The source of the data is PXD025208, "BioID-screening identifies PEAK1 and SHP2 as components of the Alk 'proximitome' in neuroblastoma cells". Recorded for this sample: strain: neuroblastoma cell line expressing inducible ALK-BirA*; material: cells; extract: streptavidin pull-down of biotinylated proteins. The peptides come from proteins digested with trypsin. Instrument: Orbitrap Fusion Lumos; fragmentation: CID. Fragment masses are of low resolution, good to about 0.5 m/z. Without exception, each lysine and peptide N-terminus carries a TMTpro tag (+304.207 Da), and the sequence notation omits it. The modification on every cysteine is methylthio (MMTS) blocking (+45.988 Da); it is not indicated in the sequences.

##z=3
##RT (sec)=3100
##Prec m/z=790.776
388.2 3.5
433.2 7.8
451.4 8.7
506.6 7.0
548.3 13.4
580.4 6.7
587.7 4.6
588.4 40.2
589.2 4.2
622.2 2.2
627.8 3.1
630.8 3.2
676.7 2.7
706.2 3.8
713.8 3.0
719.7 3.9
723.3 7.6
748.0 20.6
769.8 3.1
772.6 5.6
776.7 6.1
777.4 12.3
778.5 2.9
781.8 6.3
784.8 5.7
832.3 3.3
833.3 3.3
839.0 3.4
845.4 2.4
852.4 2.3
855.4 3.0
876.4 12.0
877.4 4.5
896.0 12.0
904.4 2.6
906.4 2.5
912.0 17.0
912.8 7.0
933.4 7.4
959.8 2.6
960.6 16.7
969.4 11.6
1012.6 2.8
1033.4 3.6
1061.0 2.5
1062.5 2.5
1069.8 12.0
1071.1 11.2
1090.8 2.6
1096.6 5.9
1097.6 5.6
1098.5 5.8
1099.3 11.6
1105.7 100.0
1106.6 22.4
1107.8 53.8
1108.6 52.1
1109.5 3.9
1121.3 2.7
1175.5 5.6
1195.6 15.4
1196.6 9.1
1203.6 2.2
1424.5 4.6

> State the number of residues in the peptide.
13 residues long.

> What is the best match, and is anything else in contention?
QDSAAVGFDYKEK 99%

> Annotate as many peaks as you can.
451.4: y1
548.3: b2
580.4: y2
588.4: y4^2+
706.2: b4
719.7: y6^2+
748.0: y7^2+
777.4: b5
778.5: b5 isotope
876.4: b6
877.4: b6 isotope
896.0: b11^2+
912.0: y11^2+
933.4: b7
960.6: b12^2+ or y12-H2O^2+
969.4: y12^2+
1012.6: y3
1195.6: b9
1196.6: b9 isotope

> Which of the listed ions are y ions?
y1, y2, y3, y4, y6, y7, y11 and y12.

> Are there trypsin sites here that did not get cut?
Number missed: 1, directly after K11.